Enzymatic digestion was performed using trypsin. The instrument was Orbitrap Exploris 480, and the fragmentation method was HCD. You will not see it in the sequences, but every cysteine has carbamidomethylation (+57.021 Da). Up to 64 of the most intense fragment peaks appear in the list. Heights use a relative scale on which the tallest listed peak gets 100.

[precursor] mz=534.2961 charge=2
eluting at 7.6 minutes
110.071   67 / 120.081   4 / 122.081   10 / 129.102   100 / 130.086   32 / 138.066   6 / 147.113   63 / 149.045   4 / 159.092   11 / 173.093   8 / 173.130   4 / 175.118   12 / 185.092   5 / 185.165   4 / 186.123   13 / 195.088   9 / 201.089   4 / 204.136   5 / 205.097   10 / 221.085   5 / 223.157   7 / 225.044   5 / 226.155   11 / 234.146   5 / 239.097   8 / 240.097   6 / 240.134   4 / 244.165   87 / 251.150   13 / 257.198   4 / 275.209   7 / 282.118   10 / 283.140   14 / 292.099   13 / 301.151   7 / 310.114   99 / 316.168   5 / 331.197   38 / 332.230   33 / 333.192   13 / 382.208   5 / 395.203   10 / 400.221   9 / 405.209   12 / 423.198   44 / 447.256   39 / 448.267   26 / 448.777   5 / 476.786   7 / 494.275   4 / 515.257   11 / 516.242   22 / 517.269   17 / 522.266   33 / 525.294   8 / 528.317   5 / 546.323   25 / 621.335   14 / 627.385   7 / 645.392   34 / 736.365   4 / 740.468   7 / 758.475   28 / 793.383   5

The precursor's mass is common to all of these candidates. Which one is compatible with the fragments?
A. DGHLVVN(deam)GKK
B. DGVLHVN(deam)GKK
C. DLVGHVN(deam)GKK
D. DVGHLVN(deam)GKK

A, which is DGHLVVN(deam)GKK. b and y ion matches: 15 for A, 11 for B, 10 for C and 10 for D.

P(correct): 0.99
What each peak is:
- y1+, 147.113
- y2+, 275.209
- y3+, 332.230
- y4+, 447.256
- y5+, 546.323
- y6+, 645.392
- y7+, 758.475
- y8++, 448.267
- y9++, 476.786
- b3+, 310.114
- b4+, 423.198
- b5+, 522.266
- b6+, 621.335
- b7+, 736.365
- b8+, 793.383
- y1-H2O+, 129.102
- y1-NH3+, 130.086
- y2-H2O+, 257.198
- a3+, 282.118
- a4+, 395.203
- a5+, 494.275
- p-H2O++, 525.294
- int. GK, 186.123
- int. GH, 195.088
- int. HL-CO, 223.157
- int. HL, 251.150
- int. N(deam)GK, 301.151
- int. VN(deam)GK, 400.221
- immonium H, 110.071